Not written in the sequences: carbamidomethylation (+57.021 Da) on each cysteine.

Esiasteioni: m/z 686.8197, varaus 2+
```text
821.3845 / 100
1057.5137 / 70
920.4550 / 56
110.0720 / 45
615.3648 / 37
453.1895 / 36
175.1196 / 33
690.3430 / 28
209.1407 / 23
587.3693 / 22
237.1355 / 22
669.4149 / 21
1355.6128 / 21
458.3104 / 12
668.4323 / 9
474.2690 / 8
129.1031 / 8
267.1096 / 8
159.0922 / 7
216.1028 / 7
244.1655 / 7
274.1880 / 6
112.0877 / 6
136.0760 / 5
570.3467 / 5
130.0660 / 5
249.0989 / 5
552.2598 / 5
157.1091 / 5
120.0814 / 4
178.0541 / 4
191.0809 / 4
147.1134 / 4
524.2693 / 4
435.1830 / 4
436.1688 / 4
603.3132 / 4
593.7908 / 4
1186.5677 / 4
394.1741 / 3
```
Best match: WEHVMSEAVER, probability 0.99
Elemental formula: C59H89N17O19S
Monoisotopic mass: 1371.6241 Da
Explained intensity: 70%
Bond coverage: 8 of 10
Source protein: Iron-dependent repressor IdeR (ideR, A0ABY3Z0Z1)
Location: 104-114
Organism: Streptomyces rimosus
Measured neutral mass: 1371.625 Da
Residues whose order the peaks leave open: A8-E10
Fragment annotation: {"110.07": "imm. H", "112.09": "imm. R-NH3", "157.11": "y1-H2O", "159.09": "imm. W", "175.12": "y1", "209.14": "internal HV-CO", "237.14": "internal HV", "249.10": "internal EH-H2O", "267.11": "internal EH", "435.18": "b3-H2O", "453.19": "b3", "474.27": "y4", "552.26": "b4", "603.31": "y5", "690.34": "y6", "821.38": "y7", "920.46": "y8", "1057.51": "y9", "1186.57": "y10"}

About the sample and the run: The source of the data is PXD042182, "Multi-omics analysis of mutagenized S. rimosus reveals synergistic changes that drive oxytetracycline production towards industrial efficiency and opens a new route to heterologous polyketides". Derived from Streptomyces rimosus subsp. rimosus. Sample details: material: cells. Digestion: trypsin. The peptides were measured on Q Exactive HF. Processing: isotope clusters collapsed and converted to charge 1; other peaks left as measured.